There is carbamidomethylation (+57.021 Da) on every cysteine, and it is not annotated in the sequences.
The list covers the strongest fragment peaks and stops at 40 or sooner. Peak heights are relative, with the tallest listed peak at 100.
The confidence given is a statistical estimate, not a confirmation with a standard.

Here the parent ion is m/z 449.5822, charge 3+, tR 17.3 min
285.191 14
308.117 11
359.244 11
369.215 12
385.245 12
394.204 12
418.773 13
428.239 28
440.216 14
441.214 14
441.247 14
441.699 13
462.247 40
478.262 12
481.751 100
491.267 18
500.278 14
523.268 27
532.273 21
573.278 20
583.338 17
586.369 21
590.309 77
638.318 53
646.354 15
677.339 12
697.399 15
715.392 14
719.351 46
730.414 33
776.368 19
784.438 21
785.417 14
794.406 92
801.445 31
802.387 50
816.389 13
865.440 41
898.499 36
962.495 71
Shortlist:
1. VALTPAGVSEM(+15.99)KK [very likely, 90%]
Mods: oxidation on M11
Calculated monoisotopic mass: 1345.7275 Da
Error: -2.1 ppm
Explained intensity: 45%
Bonds covered: 5 of 12
Neutral mass: 1345.725 Da
Residues whose order the peaks leave open: V1-L3, G7-V8, S9-K13
Ions assigned:
385.245	b4
481.751	y9^2+
500.278	y10-CH4SO^2+
523.268	y10-H2O^2+
532.273	y10^2+
638.318	y5
794.406	y7
801.445	y8-CH4SO
865.440	y8
898.499	y9-CH4SO
962.495	y9

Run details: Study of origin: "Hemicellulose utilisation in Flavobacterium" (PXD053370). organism=Flavobacterium sp. F52. The protease here was trypsin. Acquired on Orbitrap Fusion.